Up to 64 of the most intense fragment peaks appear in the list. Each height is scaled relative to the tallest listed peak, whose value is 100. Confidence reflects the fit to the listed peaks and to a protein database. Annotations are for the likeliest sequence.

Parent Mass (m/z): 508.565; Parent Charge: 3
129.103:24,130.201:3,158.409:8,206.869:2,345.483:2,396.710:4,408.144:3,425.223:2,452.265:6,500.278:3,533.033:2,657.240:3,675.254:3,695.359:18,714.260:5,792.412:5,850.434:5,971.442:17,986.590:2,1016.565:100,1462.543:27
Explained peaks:
452.27: y_4
695.36: y_6
792.41: y_7
396.71: y_7++
425.22: y_8++
675.25: b_6
129.10: y_1-H2O
657.24: b_6-H2O
714.26: b_7-H2O
Assignment: EGRGC(cam)DGPWGPHAK
Estimated probability: 90%
Mods: carbamidomethylation on C5
Molecular formula: C64H94N22O20S
Calculated monoisotopic mass: 1522.6735 Da
Intensity explained: 29%
Bonds covered: 4 of 13
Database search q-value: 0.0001
Protein match: Succinate dehydrogenase flavoprotein subunit (sdhA, P0AC43)
Protein positions: 299-312
Organism: Escherichia coli
Order not shown by the fragments: E1-D6, W9-G10, P11-K14

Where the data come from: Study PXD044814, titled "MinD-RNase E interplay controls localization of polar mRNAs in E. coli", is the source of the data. The sample was prepared from Escherichia coli. Experimental condition: strain: chi1488 (minicell-producing); material: minicells (cell poles); extract: anti-GFP pull-down of MS2-GFP-bound RNA, on-bead tryptic digest. The protein sample was treated with trypsin for digestion. Instrument of acquisition: Q Exactive Plus. The peak lists were processed by MaxQuant, which moves fragments of known charge to their 1+ m/z.